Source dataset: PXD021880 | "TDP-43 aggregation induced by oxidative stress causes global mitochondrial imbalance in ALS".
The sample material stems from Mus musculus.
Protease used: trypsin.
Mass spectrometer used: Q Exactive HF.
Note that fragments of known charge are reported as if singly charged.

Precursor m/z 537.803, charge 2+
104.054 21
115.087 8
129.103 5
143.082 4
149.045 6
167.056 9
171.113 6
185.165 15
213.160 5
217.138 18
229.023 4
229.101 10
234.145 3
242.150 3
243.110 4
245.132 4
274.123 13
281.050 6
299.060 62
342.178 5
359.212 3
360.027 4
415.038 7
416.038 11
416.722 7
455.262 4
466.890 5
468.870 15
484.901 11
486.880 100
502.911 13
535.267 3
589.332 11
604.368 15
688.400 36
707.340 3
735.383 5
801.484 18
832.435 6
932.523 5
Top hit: AAMIVNQLSK
Reliability: high
Formula: C46H83N13O14S
Monoisotopic mass: 1073.5903 Da
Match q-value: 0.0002
From protein: Junction plakoglobin (Jup, Q02257)
Position in protein: 162-171
Order not fixed by the main ion series: N6-L8, S9-K10
Peaks accounted for:
| m/z | ion |
|---|---|
| 104.054 | Imm-M |
| 115.087 | a(2) |
| 129.103 | y(1)-18 |
| 143.082 | b(2) |
| 234.145 | y(2) |
| 274.123 | b(3) |
| 342.178 | int VNQ |
| 455.262 | int IVNQ |
| 589.332 | y(5) |
| 688.400 | y(6) |
| 801.484 | y(7) |
| 932.523 | y(8) |